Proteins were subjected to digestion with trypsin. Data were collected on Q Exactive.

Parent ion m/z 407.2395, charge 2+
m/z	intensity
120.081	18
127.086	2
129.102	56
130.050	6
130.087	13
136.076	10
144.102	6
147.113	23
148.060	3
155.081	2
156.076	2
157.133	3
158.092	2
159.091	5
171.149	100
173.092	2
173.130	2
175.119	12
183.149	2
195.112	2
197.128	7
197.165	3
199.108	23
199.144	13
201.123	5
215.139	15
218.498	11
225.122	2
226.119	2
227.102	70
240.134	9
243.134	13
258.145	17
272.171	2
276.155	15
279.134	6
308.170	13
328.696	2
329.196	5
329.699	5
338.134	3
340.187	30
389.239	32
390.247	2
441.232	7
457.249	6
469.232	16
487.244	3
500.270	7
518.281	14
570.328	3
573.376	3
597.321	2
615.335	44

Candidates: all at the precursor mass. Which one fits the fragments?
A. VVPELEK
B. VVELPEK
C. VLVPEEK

Choice A, VVPELEK. b and y ions matched to peaks: 7 for A, 5 for B and 2 for C.

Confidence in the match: high, 99%
Peak annotations: a2 at 171.149, PE internal at 227.102, y1-H2O at 129.102, y5 at 615.335, y3 at 389.239, PEL internal at 340.187, PE-CO internal at 199.108, y1 at 147.113, y2-H2O at 258.145, PELE internal at 469.232, y2 at 276.155, EL-CO internal at 215.139, y4 at 518.281, b2 at 199.144, y5²⁺ at 308.170, EL internal at 243.134, y1-NH3 at 130.087, y4-H2O at 500.270, VP internal at 197.128, y5-H2O at 597.321, EL-H2O internal at 225.122